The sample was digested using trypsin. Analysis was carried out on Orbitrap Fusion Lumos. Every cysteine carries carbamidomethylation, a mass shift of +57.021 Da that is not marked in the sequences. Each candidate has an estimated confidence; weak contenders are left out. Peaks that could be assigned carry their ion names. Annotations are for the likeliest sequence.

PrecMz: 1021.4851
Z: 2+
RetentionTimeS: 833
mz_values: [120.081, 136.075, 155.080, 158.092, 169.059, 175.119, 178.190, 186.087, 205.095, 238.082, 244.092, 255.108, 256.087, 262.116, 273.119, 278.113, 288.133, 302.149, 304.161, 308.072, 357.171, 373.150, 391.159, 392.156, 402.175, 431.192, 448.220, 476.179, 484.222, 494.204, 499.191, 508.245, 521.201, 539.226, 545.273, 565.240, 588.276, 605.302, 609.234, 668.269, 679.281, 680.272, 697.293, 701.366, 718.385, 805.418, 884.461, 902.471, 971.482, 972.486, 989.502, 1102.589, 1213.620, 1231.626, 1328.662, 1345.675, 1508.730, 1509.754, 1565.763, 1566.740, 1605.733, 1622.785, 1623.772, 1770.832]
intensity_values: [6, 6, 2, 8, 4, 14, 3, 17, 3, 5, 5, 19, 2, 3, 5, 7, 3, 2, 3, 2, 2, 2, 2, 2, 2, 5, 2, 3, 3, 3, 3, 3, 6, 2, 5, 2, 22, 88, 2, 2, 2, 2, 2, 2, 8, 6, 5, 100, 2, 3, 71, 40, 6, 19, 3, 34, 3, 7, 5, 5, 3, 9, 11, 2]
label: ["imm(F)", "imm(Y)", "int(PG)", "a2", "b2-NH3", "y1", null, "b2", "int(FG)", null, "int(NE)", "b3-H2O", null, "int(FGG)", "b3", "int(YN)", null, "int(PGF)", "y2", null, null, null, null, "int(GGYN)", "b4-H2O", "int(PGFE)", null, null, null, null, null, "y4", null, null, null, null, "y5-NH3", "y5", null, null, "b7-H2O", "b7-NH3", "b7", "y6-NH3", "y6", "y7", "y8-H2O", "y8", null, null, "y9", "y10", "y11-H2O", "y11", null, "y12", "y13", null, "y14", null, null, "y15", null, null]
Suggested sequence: NASFGGYNELSPSLPGFER, 0.99
Mods: none; Formula: C91H132N24O30; Calculated mass: 2040.9541 Da; Precursor mass error: +0.7 ppm; Bond coverage: 16 of 18; Residues the ladder does not order: N1-A2, G16-F17